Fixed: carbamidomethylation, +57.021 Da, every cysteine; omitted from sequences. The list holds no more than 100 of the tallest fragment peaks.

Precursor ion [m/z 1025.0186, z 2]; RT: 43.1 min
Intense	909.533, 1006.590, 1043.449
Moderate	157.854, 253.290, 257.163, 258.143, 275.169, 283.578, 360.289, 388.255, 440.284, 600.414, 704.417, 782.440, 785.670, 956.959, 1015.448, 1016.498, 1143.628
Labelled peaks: 275.169 = y2 | 388.255 = y3 | 600.414 = y5 | 909.533 = y8 | 1006.590 = y9 | 1043.449 = b9 | 258.143 = y2-NH3 | 1015.448 = a9 | 1016.498 = precursor-NH3²⁺
ID: EMKEDATTHPPPDLVLQK 0.90
Modifications: none; Calculated mass: 2048.0248 Da; Matched intensity: 62%; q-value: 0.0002; Taxon: Homo sapiens; Order taken from the database: E1-H9, P11-D13, L14-V15, Q17-K18

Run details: Sample organism: Homo sapiens. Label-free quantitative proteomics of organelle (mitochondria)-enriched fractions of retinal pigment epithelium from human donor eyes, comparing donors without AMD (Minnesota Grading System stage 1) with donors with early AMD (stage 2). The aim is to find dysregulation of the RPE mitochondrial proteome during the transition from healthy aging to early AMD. Recorded for this sample: material: retinal pigment epithelium, organelle-enriched fraction; clinical group: no AMD (Minnesota Grading System stage 1). The peptides come from proteins digested with trypsin. MS instrument: Orbitrap Fusion Lumos.